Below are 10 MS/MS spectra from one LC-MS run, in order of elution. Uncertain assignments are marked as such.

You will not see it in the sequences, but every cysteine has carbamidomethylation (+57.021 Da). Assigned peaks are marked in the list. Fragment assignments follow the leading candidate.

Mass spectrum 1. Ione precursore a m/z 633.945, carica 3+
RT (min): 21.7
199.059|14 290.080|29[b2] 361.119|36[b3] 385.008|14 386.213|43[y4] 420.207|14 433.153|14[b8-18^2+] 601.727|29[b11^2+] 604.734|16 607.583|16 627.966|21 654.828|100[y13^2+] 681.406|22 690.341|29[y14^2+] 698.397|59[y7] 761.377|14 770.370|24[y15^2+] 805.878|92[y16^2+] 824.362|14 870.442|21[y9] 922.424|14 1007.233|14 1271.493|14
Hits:
  CEACAPGHFGDPSKPGGR (confidence 90%)
Mods: only the fixed ones; Intensity explained: 71%; Precursor neutral mass: 1898.813 Da

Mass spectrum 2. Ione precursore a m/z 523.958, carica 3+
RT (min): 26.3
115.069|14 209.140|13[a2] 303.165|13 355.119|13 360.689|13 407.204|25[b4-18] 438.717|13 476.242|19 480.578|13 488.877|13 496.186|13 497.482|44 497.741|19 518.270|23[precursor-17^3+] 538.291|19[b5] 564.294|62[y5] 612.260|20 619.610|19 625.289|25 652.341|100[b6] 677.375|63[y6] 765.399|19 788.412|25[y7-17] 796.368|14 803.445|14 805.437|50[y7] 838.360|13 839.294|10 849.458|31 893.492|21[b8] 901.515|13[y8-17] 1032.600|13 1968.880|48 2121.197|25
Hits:
  HVSTLNIQLSDSKK (confidence 90%)
Mods: none; Intensity explained: 49%; Precursor neutral mass: 1568.852 Da

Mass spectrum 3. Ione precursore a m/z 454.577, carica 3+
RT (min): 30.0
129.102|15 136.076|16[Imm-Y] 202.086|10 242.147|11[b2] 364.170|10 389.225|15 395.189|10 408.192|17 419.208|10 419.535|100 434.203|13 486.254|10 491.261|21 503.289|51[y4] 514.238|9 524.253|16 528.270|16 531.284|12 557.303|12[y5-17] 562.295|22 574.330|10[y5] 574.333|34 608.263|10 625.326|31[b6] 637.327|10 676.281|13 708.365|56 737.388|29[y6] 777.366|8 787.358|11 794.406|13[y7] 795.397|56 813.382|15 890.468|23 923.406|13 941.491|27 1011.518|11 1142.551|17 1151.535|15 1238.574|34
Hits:
  IQTQPGYANTLR (confidence 90%)
Mods: none; Intensity explained: 21%; Precursor neutral mass: 1360.709 Da

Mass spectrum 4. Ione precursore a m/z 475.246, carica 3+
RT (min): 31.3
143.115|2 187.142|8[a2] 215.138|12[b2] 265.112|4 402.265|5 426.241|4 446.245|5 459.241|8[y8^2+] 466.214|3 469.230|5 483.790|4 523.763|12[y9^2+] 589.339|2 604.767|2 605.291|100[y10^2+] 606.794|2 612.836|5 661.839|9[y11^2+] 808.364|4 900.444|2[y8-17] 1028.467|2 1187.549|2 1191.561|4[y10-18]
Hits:
  TLYESELADARR (confidence 90%)
Mods: none; Intensity explained: 76%; Precursor neutral mass: 1422.716 Da

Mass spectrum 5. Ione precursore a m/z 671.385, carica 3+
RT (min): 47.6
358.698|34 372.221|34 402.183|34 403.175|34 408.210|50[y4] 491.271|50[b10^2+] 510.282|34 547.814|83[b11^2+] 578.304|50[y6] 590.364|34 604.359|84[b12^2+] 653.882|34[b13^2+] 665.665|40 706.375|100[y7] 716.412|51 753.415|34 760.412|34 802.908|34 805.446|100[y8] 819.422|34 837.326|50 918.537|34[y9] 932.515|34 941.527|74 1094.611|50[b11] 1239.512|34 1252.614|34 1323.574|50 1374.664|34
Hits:
  KKPAGPSVSELIVQAVSSSK (confidence 90%)
Mods: none; Intensity explained: 46%; Precursor neutral mass: 2011.133 Da

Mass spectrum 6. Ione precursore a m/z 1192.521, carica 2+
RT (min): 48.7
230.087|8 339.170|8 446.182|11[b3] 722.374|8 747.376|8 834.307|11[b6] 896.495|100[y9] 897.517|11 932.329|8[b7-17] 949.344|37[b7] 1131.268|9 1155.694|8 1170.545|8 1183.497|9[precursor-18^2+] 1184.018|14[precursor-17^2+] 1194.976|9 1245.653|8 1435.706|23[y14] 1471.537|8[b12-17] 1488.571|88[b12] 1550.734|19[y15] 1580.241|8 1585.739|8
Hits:
  RCELCDDGYFGDPLGSNGPVR (confidence 60%)
Precursor neutral mass: 2383.027 Da

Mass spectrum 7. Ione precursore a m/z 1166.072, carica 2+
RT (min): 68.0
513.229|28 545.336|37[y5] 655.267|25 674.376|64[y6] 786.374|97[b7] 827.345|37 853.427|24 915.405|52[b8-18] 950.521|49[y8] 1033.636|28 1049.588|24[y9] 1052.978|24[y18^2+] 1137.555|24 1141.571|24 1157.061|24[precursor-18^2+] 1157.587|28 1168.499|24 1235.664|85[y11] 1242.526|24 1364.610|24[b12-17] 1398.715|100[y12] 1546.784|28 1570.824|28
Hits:
  IINDDQSFYADVYLEDGLIK (confidence 90%)
Mods: none; Intensity explained: 64%; Precursor neutral mass: 2330.129 Da

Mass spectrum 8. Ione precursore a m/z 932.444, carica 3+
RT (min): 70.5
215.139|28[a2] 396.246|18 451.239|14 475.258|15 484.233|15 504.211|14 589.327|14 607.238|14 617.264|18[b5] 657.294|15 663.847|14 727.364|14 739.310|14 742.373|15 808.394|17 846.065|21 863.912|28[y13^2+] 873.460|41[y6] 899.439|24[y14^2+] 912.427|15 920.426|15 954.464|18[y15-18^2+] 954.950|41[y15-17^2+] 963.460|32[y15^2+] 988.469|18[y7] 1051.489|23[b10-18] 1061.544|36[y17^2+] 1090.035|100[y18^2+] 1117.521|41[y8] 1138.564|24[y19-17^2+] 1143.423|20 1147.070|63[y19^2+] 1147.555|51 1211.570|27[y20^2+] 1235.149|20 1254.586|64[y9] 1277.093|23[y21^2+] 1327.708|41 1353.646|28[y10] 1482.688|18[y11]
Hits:
  ELMENGPVQALMEVHEDFFLYQR (confidence 99%)
Mods: none; Intensity explained: 65%; Precursor neutral mass: 2794.310 Da

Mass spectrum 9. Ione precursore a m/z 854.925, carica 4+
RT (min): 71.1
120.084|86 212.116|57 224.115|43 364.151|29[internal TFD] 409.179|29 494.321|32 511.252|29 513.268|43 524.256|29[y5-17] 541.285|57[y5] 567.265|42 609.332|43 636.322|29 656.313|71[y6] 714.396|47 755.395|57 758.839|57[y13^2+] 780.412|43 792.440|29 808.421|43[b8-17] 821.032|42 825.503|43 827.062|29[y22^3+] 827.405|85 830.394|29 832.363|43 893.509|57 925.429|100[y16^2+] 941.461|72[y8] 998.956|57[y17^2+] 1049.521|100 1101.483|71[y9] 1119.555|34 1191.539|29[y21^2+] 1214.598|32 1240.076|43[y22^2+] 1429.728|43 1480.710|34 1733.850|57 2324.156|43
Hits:
  ILAQDNLGLPNGLTFDAFSSQLCWVDAGTHR (confidence 90%)
Mods: only the fixed ones; Intensity explained: 35%; Precursor neutral mass: 3415.671 Da

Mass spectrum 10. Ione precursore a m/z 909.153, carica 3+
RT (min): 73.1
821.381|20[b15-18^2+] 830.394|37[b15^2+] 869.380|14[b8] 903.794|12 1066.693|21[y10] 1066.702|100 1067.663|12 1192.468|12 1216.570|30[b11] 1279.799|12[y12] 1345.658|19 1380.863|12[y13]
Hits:
  AVMDHISDSFLETNVPLLVLIEAAK (confidence 60%)
Precursor neutral mass: 2724.437 Da

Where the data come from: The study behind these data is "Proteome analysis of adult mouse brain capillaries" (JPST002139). Sample from Mus musculus. The study sets up a method to isolate brain capillaries from a single mouse brain for proteomic analysis of the blood-brain barrier. This deposit holds the adult mouse data: brain capillary fractions and whole brain lysates, later compared with neonatal capillary fractions. Sample details: time: adult. Enzyme: trypsin. The peptides were measured on TripleTOF 5600.